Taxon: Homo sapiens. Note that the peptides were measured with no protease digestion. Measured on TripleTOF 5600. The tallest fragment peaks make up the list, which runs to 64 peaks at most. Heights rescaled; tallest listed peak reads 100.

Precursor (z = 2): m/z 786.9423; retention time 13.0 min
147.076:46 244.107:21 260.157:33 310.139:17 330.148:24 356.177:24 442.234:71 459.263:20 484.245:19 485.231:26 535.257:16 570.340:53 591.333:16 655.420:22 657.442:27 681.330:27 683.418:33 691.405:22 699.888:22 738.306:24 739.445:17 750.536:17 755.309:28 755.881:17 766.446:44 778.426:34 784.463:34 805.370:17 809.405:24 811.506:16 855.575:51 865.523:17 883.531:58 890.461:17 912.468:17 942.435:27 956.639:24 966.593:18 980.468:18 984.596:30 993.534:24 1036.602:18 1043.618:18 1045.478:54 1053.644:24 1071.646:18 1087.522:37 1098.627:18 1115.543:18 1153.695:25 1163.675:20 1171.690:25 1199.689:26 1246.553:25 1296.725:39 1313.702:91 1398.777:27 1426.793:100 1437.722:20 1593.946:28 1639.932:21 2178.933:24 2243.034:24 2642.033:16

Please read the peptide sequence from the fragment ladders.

The neutral mass of the precursor (m/z 786.9423, 2+) is 1571.870 Da.

From a start of water plus a proton (19.018), the y ions read from the C-terminal end:
y1 147.076: +128.058 = Q
y2 260.157: +113.081 = L/I
y ion 890.461: +630.304 = an unread stretch
MH+ minus the last y ion: 682.42 = an unread stretch

b series read N-terminus first; origin at a proton (1.007):
b ion 442.234: +441.227 = an unread stretch
b ion 570.340: +128.106 = K
b ion 683.418: +113.078 = L/I
b ion 784.463: +101.045 = T
b ion 883.531: +99.068 = V
b ion 984.596: +101.065 = T
b ion 1071.646: +87.050 = S
b ion 1199.689: +128.043 = Q
Spacing between the final b ion and MH+ minus water: 355.18 = an unread stretch

Joining the ladders at b 1199.689 and y 260.157: 114.04 = N

These steps get as far as <441.227>KLTVTSQNLQ, leaving the gaps open. L = Leu or Ile.

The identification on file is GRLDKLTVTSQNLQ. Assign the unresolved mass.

- GRLD: calculated 441.234, observed 441.227
Total: 1571.863 Da calculated, 1571.870 Da from the precursor.

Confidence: high, 99%
Fragment assignments: y1 147.076; y2 260.157; b4 442.234; y4-18 484.245; y4-17 485.231; b5 570.340; b11-18^2+ 591.333; a6 655.420; b6 683.418; b7-18 766.446; prec-17^2+ 778.426; b7 784.463; b8-18 865.523; b8 883.531; y8 890.461; b9-18 966.593; b9 984.596; a10 1043.618; b10-18 1053.644; b10 1071.646; a11 1171.690; b11 1199.689; b12-17 1296.725; b12 1313.702; b13 1426.793